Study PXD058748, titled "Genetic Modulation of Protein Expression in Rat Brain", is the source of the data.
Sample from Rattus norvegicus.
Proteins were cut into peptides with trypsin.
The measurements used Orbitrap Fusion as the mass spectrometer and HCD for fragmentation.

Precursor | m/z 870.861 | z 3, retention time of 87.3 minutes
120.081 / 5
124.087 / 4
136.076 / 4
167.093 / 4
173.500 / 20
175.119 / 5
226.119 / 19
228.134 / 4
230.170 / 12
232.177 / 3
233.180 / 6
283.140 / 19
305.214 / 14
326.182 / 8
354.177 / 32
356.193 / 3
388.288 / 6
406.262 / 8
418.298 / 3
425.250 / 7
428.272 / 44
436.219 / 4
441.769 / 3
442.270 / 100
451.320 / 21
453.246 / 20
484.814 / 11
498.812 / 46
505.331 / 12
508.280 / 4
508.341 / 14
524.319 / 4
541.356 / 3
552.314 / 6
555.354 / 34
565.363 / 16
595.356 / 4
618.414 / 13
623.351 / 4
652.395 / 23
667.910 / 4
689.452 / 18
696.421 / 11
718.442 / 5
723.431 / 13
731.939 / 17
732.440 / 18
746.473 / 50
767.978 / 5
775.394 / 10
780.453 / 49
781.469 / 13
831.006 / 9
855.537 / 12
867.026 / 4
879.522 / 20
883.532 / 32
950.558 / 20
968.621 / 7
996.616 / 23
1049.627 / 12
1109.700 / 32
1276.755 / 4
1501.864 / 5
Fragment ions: 451.32 y1 +K[TMTpro] | 508.34 y2 +G | 565.36 y3 +G | 652.40 y4 +S | 723.43 y5 +A | 780.45 y6 +G | 879.52 y7 +V | 950.56 y8 +A | 1049.63 y9 +V | 1276.76 y12 +GAV | 1501.86 y14 +PQ | 406.26 b1 +[TMTpro]-T | 505.33 b2 +V | 618.41 b3 +L | 689.45 b4 +A | 746.47 b5 +G | 883.53 b6 +H | 442.27 b6²⁺ | 996.62 b7 +L | 498.81 b7²⁺ | 1109.70 b8 +L | 555.35 b8²⁺ | 667.91 b10²⁺ +PQ | 696.42 b11²⁺ +G | 731.94 b12²⁺ +A | 781.47 b13²⁺ +V | 831.01 b14²⁺ +V | 855.54 a6 | 968.62 a7 | 226.12 internal PQ | 228.13 internal GAV | 283.14 internal PQG | 354.18 internal PQGA | 356.19 internal QGAV | 453.25 internal PQGAV | 552.31 internal PQGAVV | 305.21 tag ion | 732.44 b12²⁺ M+1
Peptide candidates:
  [TMTpro]-TVLAGHLLPQGAVVAVGASGGK[TMTpro] 0.99
Modifications: a TMTpro tag on the N-terminus and a TMTpro tag on K22; Chemical formula: C105[13C]14H202N28[15N]4O32; Calculated mass: 2609.5514 Da; Cleavages seen: 20 of 21; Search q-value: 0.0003; Organism: Rattus norvegicus; Order not shown by the fragments: P9-Q10